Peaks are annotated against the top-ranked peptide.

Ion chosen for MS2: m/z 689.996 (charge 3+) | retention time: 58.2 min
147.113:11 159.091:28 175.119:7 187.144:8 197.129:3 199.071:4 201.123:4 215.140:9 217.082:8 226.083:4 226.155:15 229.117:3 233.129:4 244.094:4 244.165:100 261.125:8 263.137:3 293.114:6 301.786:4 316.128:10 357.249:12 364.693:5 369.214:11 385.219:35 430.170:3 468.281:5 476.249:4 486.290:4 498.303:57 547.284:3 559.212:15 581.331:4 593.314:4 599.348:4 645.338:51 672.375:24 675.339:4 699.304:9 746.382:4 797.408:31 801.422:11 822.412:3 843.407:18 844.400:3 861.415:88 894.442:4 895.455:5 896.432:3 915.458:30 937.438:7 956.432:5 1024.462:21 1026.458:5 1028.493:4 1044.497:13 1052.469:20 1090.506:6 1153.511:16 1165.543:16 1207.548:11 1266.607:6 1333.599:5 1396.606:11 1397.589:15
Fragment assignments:
- y1, 147.113
- Imm-W, 159.091
- internal TD-H2O, 199.071
- internal ID-CO, 201.123
- internal TD, 217.082
- internal EN-H2O, 226.083
- y2-H2O, 226.155
- internal ID, 229.117
- internal EN, 244.094
- y2, 244.165
- internal IM[+15.9949], 261.125
- internal YE, 293.114
- internal EW, 316.128
- y3, 357.249
- b6-H2O++, 364.693
- b3, 385.219
- internal NEW, 430.170
- y4-H2O, 468.281
- y4, 486.290
- b4, 498.303
- internal ENEW, 559.212
- b5, 645.338
- y5, 672.375
- b6, 746.382
- y6, 801.422
- b7-H2O, 843.407
- b7-NH3, 844.400
- b7, 861.415
- y7, 915.458
- y15++, 956.432
- b8, 1024.462
- y8, 1044.497
- b9, 1153.511
- y9, 1207.548
- b11, 1396.606
Proposed peptide: RIDIM[+15.9949]TDYENEWEIPK, 99%
Elemental formula: C91H138N22O31S | Theoretical neutral mass: 2066.9619 Da | Share of listed intensity explained: 75% | Bonds covered: 14 of 15 | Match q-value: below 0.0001 | From protein: Multicopper oxidase (SMACR_03042, A0A8S8ZTW7) | Organism: Sordaria macrospora | Observed mass: 2066.966 Da | Order taken from the database: I2-D3

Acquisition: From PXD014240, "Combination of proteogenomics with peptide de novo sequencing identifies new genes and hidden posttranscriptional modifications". The sample was obtained from Sordaria macrospora. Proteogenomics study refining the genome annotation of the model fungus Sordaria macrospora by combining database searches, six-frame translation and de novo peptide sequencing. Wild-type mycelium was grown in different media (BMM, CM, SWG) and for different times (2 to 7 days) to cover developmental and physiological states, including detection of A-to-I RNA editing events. The proteins underwent trypsin digestion.